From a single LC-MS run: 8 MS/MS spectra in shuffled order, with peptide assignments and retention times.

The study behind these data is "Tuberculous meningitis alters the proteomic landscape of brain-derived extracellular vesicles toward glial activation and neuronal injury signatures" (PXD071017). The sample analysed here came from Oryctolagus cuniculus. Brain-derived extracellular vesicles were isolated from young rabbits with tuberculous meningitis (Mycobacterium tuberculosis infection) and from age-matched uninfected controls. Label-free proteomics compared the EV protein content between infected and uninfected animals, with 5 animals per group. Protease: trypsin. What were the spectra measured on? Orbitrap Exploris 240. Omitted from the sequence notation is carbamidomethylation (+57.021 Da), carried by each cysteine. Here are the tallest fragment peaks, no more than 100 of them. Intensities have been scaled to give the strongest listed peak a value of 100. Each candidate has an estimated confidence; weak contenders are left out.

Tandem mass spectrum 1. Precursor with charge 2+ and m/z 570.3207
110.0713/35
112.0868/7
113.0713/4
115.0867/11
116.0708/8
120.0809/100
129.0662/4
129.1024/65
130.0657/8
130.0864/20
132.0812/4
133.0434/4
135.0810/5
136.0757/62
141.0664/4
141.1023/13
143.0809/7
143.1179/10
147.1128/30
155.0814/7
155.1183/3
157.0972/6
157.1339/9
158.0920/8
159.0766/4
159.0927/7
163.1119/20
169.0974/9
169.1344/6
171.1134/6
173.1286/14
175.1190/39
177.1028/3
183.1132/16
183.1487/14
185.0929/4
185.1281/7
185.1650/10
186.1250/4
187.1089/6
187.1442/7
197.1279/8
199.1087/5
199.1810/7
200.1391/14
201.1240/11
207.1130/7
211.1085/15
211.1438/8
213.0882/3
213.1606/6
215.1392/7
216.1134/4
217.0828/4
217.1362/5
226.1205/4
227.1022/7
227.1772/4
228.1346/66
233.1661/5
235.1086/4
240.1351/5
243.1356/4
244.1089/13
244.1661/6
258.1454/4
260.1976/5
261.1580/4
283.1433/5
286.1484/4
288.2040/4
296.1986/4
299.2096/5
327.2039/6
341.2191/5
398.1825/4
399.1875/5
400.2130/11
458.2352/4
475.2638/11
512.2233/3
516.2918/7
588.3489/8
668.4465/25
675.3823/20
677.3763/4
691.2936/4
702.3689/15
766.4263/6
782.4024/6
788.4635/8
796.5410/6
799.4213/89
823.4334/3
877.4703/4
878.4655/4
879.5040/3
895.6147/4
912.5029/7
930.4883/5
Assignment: LNIPWNNIR
Certainty: 99%
Assignments:
ion	m/z
y1	175.12
y2	288.20
y4	516.29
y5	702.37
y6	799.42
y6++	400.21
y7	912.50
b2	228.13
b3	341.22
y1-NH3	158.09
y6-NH3	782.40
b2-NH3	211.11
a2	200.14
int PWN	398.18
int PWNN	512.22
immonium R-NH3	112.09
immonium W	159.09
Recorded at 55.4 min

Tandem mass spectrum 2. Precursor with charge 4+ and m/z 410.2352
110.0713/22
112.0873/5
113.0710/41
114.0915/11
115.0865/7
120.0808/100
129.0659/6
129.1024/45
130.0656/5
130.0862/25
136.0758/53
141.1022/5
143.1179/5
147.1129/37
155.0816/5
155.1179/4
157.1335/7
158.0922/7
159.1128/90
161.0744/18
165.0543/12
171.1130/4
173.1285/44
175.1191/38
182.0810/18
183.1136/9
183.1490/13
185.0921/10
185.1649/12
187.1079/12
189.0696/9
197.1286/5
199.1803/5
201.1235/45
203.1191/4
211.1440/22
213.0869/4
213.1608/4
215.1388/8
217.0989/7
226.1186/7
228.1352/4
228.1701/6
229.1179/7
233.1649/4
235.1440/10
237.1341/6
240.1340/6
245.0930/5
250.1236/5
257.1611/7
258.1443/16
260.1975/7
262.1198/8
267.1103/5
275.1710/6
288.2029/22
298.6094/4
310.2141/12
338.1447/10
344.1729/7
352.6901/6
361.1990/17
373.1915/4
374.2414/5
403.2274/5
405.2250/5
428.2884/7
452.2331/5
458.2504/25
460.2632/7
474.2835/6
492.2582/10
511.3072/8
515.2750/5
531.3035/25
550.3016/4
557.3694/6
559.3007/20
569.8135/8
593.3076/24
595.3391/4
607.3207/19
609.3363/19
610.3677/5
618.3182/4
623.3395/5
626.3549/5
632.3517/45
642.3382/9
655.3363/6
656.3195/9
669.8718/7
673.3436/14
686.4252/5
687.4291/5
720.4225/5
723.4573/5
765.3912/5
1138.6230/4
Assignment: SVISLDGDKLVHVQK
Certainty: 99%
Assignments:
ion	m/z
y1	147.11
y2	275.17
y3	374.24
y4	511.31
y5	610.37
y6	723.46
y10	1138.62
y10++	569.81
y11++	626.35
y12++	669.87
b2	187.11
b9++	458.25
y1-H2O	129.10
y1-NH3	130.09
y2-H2O	257.16
y2-NH3	258.14
a2	159.11
immonium H	110.07
Recorded at 41.2 min

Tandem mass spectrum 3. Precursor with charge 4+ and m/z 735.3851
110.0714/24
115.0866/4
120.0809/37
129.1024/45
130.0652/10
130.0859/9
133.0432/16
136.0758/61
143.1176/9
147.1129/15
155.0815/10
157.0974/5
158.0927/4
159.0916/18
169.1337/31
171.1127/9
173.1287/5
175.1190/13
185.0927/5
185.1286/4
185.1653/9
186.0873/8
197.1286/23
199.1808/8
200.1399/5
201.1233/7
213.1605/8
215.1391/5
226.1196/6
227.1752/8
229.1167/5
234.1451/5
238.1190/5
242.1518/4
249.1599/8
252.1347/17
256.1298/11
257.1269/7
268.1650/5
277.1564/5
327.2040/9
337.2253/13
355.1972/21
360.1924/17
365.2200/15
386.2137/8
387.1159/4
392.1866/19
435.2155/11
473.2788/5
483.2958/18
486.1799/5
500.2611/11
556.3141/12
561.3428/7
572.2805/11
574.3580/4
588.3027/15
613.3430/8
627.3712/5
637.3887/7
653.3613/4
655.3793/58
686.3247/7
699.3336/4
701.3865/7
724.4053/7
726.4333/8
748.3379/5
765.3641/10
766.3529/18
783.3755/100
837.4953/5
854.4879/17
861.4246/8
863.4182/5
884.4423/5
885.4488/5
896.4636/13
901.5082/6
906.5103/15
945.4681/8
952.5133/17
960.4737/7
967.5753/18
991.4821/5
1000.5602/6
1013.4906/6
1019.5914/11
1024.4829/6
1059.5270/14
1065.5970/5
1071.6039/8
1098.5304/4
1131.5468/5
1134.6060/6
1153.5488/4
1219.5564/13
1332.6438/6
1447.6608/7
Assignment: TAKPSAVPPGLPVYLDLCYIPNHSNSK
Certainty: 99%
Assignments:
ion	m/z
y1	147.11
y2	234.15
y4	435.22
y5	572.28
y6	686.32
y7	783.38
y7++	392.19
y8	896.46
y9	1059.53
y10	1219.56
y11	1332.64
y12	1447.66
y16++	960.47
b6	556.31
b7	655.38
b10	906.51
b11	1019.59
y1-H2O	129.10
y1-NH3	130.09
y7-H2O	765.36
y7-NH3	766.35
b2-H2O	155.08
int PSA-H2O	238.12
int PPG	252.13
int PSA	256.13
int AVP	268.17
int PSAV	355.20
int PVY	360.19
int AVPP	365.22
int LPVY	473.28
int PPGLPV	561.34
int PVYLD	588.30
int PVYLDL	701.39
immonium H	110.07
immonium C(cam)	133.04
immonium Y	136.08
Recorded at 59.7 min

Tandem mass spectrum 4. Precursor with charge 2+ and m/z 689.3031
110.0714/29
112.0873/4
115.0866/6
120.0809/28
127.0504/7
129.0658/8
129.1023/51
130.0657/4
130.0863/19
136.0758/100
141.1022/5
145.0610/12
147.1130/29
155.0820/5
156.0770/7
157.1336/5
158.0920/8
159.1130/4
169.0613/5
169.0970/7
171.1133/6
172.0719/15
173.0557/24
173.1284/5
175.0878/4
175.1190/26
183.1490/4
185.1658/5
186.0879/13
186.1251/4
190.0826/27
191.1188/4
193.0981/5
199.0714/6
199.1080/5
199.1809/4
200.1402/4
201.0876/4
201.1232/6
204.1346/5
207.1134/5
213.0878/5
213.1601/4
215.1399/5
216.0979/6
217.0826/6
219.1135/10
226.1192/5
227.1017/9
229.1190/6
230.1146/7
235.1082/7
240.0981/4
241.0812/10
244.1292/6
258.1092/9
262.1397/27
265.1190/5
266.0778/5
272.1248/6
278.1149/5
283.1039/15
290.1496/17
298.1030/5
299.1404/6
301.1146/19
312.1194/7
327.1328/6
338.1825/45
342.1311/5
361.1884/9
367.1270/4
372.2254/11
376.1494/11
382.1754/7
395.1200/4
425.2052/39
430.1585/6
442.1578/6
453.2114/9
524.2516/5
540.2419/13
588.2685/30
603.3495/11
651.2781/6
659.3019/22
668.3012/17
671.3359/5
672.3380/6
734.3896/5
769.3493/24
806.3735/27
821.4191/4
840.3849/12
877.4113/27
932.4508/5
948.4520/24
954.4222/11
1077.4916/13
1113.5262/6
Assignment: DGQEAAFAYYDK
Certainty: 99%
Assignments:
ion	m/z
y1	147.11
y2	262.14
y3	425.21
y4	588.27
y5	659.30
y6	806.37
y7	877.41
y8	948.45
y9	1077.49
b2	173.06
b3	301.11
b4	430.16
y1-H2O	129.10
y1-NH3	130.09
y2-H2O	244.13
b3-H2O	283.10
a2	145.06
int EAA	272.12
int AAF	290.15
int AAFA	361.19
int FAY	382.18
immonium F	120.08
immonium Y	136.08
Probably mixed in: KFVEVMSEYNATQSDYR (3+, m/z 689.66): y1 175.12, y2 338.18, y3 453.21, y4 540.24, b5 603.35, y5 668.30, b6 734.39, y6 769.35, b7 821.42, y7 840.38, b9 1113.53
Recorded at 44.6 min

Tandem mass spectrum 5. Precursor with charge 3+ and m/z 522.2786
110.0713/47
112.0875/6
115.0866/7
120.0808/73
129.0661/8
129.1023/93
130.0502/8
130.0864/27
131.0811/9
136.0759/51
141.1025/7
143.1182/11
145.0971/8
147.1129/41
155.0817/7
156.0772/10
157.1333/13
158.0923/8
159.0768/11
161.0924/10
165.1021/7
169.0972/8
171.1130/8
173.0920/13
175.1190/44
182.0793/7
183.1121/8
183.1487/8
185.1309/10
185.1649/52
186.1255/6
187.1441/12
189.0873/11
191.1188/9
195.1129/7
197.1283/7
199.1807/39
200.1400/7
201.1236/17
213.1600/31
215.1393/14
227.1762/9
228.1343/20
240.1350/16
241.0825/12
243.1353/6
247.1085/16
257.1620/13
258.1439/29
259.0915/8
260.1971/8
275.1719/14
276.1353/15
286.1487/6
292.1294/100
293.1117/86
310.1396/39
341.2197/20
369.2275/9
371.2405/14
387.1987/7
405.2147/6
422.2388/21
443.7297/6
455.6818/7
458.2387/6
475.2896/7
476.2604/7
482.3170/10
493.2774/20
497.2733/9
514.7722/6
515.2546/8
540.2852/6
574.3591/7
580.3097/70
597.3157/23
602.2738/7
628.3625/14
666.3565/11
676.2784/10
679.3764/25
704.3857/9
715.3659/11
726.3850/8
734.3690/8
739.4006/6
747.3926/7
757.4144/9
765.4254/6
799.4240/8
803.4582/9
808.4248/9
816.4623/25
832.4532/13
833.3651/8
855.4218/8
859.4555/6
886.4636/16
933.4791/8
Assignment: KKELEEEVSAFQK
Certainty: 99%
Assignments:
ion	m/z
y1	147.11
y2	275.17
y3	422.24
y4	493.28
y5	580.31
y6	679.38
y7	808.42
b2++	129.10
b5	628.36
b6	757.41
b7++	443.73
y1-NH3	130.09
y2-H2O	257.16
y2-NH3	258.14
y3-NH3	405.21
b6-H2O	739.40
immonium F	120.08
Recorded at 32.4 min

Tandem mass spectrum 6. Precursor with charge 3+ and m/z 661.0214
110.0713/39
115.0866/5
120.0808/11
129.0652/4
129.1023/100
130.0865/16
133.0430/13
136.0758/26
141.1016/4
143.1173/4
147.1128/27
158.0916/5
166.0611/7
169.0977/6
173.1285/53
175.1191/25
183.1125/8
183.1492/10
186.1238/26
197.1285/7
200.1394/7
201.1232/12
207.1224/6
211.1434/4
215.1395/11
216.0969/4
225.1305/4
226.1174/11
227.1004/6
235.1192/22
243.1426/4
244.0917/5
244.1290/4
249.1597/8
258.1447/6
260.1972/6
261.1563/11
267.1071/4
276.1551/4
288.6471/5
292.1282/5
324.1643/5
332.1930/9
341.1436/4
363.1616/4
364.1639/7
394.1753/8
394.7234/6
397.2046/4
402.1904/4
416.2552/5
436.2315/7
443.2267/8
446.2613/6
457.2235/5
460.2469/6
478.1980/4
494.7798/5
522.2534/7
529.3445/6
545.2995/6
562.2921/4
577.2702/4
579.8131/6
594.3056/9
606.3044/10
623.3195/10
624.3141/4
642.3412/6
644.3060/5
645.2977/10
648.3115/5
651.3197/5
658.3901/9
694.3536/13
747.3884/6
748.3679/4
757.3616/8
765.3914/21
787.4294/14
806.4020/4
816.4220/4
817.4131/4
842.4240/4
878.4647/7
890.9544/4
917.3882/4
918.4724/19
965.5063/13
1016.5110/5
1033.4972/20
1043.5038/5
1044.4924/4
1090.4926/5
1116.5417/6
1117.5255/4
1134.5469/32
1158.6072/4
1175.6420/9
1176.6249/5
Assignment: SLPHENKPLSLAAYQANK
Certainty: 99%
Assignments:
ion	m/z
y1	147.11
y2	261.16
y3	332.19
y4	460.25
y5	623.32
y6	694.35
y7	765.39
y8	878.46
y9	965.51
y11	1175.64
b2	201.12
y1-H2O	129.10
y1-NH3	130.09
y2-NH3	244.13
y4-NH3	443.23
y7-NH3	748.37
y11-NH3	1158.61
y11-NH3++	579.81
b2-H2O	183.11
b15-H2O++	816.42
a2	173.13
int PHE	364.16
immonium H	110.07
immonium Y	136.08
Probably mixed in: GKTDMEEIIQR (2+, m/z 660.33): y1 175.12, b2 186.12, y4 529.34, y5 658.39, y6 787.43, y7 918.47, y8 1033.50, y9 1134.55
Recorded at 35.7 min

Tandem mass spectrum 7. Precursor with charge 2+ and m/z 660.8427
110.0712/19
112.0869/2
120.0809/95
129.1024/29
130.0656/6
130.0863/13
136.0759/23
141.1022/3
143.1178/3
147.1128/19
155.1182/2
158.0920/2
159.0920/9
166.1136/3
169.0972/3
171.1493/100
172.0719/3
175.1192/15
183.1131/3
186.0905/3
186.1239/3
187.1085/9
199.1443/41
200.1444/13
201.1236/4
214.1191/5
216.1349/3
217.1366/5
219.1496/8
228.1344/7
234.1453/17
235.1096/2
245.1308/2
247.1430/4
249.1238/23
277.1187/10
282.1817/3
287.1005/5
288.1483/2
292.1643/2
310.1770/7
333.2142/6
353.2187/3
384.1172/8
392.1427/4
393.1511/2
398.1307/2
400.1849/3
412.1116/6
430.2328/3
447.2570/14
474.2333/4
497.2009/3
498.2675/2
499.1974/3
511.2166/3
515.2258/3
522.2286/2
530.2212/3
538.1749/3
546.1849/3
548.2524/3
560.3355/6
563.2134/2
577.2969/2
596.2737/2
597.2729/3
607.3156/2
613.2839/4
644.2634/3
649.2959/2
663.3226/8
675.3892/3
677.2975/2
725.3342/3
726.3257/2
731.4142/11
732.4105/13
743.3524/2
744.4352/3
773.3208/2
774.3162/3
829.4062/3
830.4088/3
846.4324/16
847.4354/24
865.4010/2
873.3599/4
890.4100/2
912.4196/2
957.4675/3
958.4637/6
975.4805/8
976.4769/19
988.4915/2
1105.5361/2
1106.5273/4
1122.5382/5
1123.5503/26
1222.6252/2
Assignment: VVFEDGNLNVSK
Certainty: 99%
Assignments:
ion	m/z
y1	147.11
y2	234.15
y3	333.21
y4	447.26
y5	560.34
y8	846.43
y9	975.48
y10	1122.54
b2	199.14
y1-H2O	129.10
y1-NH3	130.09
y2-H2O	216.13
y4-NH3	430.23
y8-NH3	829.41
y9-H2O	957.47
a2	171.15
int VS-H2O	169.10
int GN	172.07
int NV-CO	186.12
int VS	187.11
int NV	214.12
int VF-CO	219.15
int NL	228.13
int VF	247.14
int FE-CO	249.12
int FE	277.12
int DGN	287.10
int FED	392.14
int DGNL	400.18
immonium F	120.08
Recorded at 44.0 min

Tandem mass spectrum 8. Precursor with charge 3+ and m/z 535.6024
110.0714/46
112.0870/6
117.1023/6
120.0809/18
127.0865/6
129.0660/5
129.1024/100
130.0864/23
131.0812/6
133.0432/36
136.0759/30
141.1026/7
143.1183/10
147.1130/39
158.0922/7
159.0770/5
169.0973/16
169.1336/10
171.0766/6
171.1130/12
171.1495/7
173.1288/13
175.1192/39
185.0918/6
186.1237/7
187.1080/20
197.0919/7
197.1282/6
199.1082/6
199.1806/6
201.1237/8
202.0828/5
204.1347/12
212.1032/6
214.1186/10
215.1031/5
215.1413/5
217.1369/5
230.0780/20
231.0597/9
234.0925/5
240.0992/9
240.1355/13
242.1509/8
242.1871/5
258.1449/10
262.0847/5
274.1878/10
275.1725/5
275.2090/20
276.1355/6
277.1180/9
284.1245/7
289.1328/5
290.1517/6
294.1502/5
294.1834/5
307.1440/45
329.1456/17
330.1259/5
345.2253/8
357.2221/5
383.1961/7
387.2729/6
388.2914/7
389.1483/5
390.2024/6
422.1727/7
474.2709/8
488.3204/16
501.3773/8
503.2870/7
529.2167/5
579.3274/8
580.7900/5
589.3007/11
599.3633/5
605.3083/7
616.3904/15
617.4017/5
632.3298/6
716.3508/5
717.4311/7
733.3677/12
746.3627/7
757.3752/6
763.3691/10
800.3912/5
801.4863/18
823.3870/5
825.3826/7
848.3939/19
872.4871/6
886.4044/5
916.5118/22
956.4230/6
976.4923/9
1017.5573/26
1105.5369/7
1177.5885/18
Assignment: LGSLEEKDQMEAVR
Certainty: 99%
Assignments:
ion	m/z
y1	175.12
y2	274.19
y3	345.23
y4	474.27
y5	605.31
y6	733.37
y7	848.39
y8	976.49
y9	1105.54
y13++	746.36
b2	171.11
b3	258.14
y1-NH3	158.09
y5-H2O++	294.15
b3-H2O	240.14
a2	143.12
immonium R-NH3	112.09
Probably mixed in: KLDPSSEETQTLVR (3+, m/z 534.95): b2 242.19, y3 387.27, y4 488.32, y6 717.43, b7 757.38
Recorded at 34.3 min